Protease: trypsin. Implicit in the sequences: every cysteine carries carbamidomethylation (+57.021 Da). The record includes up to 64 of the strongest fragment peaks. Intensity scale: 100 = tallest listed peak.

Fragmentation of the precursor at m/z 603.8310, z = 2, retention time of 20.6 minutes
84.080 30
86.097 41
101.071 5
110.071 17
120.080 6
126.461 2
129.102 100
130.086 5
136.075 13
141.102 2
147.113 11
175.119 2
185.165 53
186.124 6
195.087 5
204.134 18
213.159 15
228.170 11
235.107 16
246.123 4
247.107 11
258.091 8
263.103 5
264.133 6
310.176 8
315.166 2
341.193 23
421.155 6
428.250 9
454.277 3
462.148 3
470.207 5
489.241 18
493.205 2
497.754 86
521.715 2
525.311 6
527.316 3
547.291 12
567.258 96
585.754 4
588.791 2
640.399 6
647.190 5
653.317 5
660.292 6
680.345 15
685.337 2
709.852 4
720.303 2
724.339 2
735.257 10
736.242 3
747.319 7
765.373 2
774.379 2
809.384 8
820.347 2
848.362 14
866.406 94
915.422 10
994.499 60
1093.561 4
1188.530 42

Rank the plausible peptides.
- IVKGEIPCYK (prob. 0.99)

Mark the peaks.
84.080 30 imm(K-NH3)
86.097 41 imm(L/I)
101.071 5 none
110.071 17 none
120.080 6 none
126.461 2 none
129.102 100 y1-H2O
130.086 5 y1-NH3
136.075 13 imm(Y)
141.102 2 none
147.113 11 y1
175.119 2 none
185.165 53 a2
186.124 6 int KG
195.087 5 none
204.134 18 none
213.159 15 b2
228.170 11 int VK
235.107 16 none
246.123 4 none
247.107 11 none
258.091 8 int PC
263.103 5 none
264.133 6 none
310.176 8 y2
315.166 2 int KGE
341.193 23 none
421.155 6 int PCY
428.250 9 int KGEI
454.277 3 none
462.148 3 none
470.207 5 y3
489.241 18 y8-NH3(2+)
493.205 2 none
497.754 86 y8(2+)
521.715 2 none
525.311 6 none
527.316 3 b5
547.291 12 y9(2+)
567.258 96 y4
585.754 4 none
588.791 2 none
640.399 6 b6
647.190 5 none
653.317 5 none
660.292 6 none
680.345 15 y5
685.337 2 none
709.852 4 none
720.303 2 none
724.339 2 none
735.257 10 none
736.242 3 none
747.319 7 none
765.373 2 none
774.379 2 none
809.384 8 y6
820.347 2 none
848.362 14 none
866.406 94 y7
915.422 10 none
994.499 60 y8
1093.561 4 y9
1188.530 42 none

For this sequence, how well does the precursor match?
The calculated value is m/z 603.8312, and the resulting error is -0.3 ppm.